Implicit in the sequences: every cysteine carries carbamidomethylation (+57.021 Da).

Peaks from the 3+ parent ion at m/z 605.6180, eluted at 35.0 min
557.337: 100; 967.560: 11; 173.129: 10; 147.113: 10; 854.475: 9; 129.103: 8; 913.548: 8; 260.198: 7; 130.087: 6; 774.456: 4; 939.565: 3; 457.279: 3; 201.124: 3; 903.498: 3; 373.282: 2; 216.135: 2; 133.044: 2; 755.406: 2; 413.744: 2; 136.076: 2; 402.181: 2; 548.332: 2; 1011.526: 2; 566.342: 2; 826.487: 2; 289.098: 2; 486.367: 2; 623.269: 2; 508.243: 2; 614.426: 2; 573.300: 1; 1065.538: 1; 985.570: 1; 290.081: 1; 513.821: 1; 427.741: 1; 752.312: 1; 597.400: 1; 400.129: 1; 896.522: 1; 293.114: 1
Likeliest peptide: SKYEN(deam)ECECQLLLK
Match probability: 0.99
Elemental formula: C76H123N19O28S2 | Mass error: +5.2 ppm | Explained intensity: 24% | Bond coverage: 11 of 13 | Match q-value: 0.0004 | Precursor neutral mass: 1813.832 Da | Stretches of unproven order: S1-K2, Y3-E4
Fragment annotation: 147.113 -> y1+ | 129.103 -> y1-H2O+ | 260.198 -> y2+ | 130.087 -> y1-NH3+ | 774.456 -> y6+ | 903.498 -> y7+ | 373.282 -> y3+ | 216.135 -> b2+ | 133.044 -> imm. C(cam) | 136.076 -> imm. Y | 486.367 -> y4+ | 623.269 -> b5+ | 508.243 -> b4+ | 614.426 -> y5+ | 752.312 -> b6+ | 597.400 -> y5-NH3+

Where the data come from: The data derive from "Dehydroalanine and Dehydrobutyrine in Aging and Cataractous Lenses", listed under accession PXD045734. Source species: Homo sapiens. Proteins were cut into peptides with trypsin. MS/MS on Q Exactive, fragmentation by HCD.